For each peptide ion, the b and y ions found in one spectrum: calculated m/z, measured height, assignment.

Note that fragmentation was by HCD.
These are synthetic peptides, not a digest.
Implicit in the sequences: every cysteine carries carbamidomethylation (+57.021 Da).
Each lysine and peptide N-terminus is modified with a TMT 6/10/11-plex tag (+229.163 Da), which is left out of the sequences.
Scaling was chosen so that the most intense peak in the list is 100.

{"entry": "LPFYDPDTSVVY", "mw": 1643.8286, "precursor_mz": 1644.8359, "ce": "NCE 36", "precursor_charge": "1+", "mass_to_charge": [343.254,440.307,587.375,750.439,780.377,865.466,1077.545,1178.593,1265.625], "abundance": [100,14,25,12,1,63,8,2,3], "ann": ["b1","b2","b3","b4","y7","b5","b7","b8","b9"]}

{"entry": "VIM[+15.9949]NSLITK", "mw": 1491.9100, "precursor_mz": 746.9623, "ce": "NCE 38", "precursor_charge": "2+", "mass_to_charge": [329.239,376.276,442.323,477.323,589.358,590.407,703.492,903.517,904.567,1016.601,1051.602,1117.649,1164.686], "abundance": [100,46,53,60,6,35,16,8,17,6,3,2,3], "ann": ["b1","y1","b2","y2","b3","y3","y4","b6","y6","b7","y7","b8","y8"]}

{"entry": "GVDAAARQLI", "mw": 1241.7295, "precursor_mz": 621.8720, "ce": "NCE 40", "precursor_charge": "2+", "mass_to_charge": [132.102,245.186,287.192,386.260,435.753,478.780,499.783,501.287,529.346,556.325,572.324,600.383,643.361,671.420,714.398,742.457,857.484,870.500,956.552], "abundance": [12,7,28,21,59,4,21,100,6,9,48,7,80,6,47,91,11,5,8], "ann": ["y1","y2","b1","b2","b7²⁺","y9²⁺","b8²⁺","b3","y4","b9²⁺","b4","y5","b5","y6","b6","y7","y8","b7","y9"]}